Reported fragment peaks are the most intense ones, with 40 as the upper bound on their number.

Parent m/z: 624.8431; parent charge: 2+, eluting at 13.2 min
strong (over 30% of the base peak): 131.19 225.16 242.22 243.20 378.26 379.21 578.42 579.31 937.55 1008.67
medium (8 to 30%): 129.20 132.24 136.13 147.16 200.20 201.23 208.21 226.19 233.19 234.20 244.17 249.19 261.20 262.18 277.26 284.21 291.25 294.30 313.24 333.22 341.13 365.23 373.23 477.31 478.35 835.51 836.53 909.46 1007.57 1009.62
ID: IQATGSLTVSGSK (99%)
Modifications: none
Precursor mass error: -0.4 ppm
Share of listed intensity explained: 35%
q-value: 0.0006
Source protein: Apolipophorins (LOC408961, A0A7M7SQ18)
Residues: 1458-1470
Protein's organism: Apis mellifera
Measured neutral mass: 1247.672 Da
Order taken from the database: I1-Q2, G5-L7
Fragment assignments: 129.20 y_1-H2O; 147.16 y_1; 225.16 b_2-NH3; 234.20 y_2; 242.22 b_2; 291.25 y_3; 313.24 b_3; 378.26 y_4; 477.31 y_5; 578.42 y_6; 835.51 y_9; 1007.57 y_11

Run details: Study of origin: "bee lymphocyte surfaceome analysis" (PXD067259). The sample material stems from Apis mellifera. Conditions of this sample: material: hemocytes; extract: cell-surface tryptic shaving peptides. Protease: trypsin. The measurements used Orbitrap Exploris 240 as the mass spectrometer and HCD for fragmentation. Fragment masses are of low resolution, good to about 0.5 m/z.